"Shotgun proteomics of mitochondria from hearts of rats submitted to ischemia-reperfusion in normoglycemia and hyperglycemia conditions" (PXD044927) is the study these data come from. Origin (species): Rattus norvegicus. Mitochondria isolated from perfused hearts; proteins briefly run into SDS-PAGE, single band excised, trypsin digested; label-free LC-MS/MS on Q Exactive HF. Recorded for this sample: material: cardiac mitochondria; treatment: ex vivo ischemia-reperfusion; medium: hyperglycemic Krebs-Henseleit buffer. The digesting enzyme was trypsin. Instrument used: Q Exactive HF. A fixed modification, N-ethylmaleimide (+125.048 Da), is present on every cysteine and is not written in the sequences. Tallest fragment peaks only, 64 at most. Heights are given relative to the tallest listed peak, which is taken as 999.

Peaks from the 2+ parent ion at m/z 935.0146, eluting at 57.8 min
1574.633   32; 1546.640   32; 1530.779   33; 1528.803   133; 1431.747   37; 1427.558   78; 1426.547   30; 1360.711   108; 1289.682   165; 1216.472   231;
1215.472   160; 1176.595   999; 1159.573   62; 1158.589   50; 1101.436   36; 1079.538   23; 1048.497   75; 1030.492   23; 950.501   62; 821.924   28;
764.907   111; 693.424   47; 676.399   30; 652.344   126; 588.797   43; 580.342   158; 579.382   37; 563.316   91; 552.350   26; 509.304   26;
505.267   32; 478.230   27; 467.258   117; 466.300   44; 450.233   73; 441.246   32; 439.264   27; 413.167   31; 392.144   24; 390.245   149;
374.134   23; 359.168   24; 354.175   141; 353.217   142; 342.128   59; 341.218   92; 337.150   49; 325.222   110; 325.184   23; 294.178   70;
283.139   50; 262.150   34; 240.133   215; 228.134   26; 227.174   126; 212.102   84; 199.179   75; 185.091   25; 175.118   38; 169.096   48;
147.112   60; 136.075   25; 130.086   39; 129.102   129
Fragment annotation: 129.102: y1-18; 130.086: y1-17; 147.112: y1; 169.096: internal PA; 199.179: a2; 212.102: internal NP; 227.174: b2; 228.134: internal LN; 240.133: internal PAA; 283.139: internal NPA; 325.184: internal LNP; 341.218: b3; 353.217: internal PAAI; 354.175: internal NPAA; 359.168: internal DSR; 390.245: y3; 505.267: y4; 509.304: b5; 552.350: a6; 563.316: b6-17; 580.342: b6; 588.797: y10(2+); 676.399: b7-17; 693.424: b7; 764.907: y14(2+); 821.924: y15(2+); 950.501: y8; 1079.538: y9; 1158.589: y10-18; 1159.573: y10-17; 1176.595: y10; 1289.682: y11; 1360.711: y12; 1431.747: y13; 1528.803: y14
Candidates, best first: {"ILNPAAIPEGQFIDSRK": 0.99}
Monoisotopic mass: 1868.0156 Da
Explained intensity: 68%
Cleavages seen: 11 of 16
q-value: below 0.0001
Observed mass: 1868.015 Da
Residues the ladder does not order: G10-I13, S15-R16